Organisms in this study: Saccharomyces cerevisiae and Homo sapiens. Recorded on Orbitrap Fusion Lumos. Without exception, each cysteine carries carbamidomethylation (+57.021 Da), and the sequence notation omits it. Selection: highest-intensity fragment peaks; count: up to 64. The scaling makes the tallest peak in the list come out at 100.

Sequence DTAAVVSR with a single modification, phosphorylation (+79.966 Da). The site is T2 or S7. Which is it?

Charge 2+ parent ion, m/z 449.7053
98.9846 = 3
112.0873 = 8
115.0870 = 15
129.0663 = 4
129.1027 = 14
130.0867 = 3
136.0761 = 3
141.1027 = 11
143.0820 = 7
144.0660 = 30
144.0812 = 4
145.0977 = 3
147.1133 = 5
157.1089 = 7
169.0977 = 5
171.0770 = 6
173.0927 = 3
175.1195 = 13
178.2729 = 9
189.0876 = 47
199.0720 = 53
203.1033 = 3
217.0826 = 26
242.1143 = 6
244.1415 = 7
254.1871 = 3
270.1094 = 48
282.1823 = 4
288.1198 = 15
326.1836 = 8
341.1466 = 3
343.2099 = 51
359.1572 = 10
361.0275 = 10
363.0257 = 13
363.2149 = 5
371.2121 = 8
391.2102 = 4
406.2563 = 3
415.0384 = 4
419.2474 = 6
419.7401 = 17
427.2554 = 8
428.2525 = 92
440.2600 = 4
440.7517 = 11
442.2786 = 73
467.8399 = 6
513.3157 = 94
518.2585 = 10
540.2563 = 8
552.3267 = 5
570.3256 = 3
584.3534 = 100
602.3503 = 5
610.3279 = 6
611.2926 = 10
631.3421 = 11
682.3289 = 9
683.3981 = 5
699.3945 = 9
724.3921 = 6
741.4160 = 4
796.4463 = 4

Judged by b2 at 217.0826, b3 at 288.1198 and b4 at 359.1572, the fit is to S7 and not to T2. The modification sits at S7, so the peptide is DTAAVVS[+79.9663]R.

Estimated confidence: near certain, 99%
Interpreted peaks:
y6-H3PO4: 584.3534
y5-H3PO4: 513.3157
y4-H3PO4: 442.2786
b2-H2O: 199.0720
y3-H3PO4: 343.2099
b3-H2O: 270.1094
a2: 189.0876
b2: 217.0826
b3: 288.1198
int. AA-CO: 115.0870
y1: 175.1195
b4: 359.1572
y5: 611.2926
y6: 682.3289
imm(R-NH3): 112.0873
y4: 540.2563
y1-H2O: 157.1089
y2-H3PO4: 244.1415
int. AA: 143.0820
int. TA: 173.0927
b4-H2O: 341.1466
int. TA-CO: 145.0977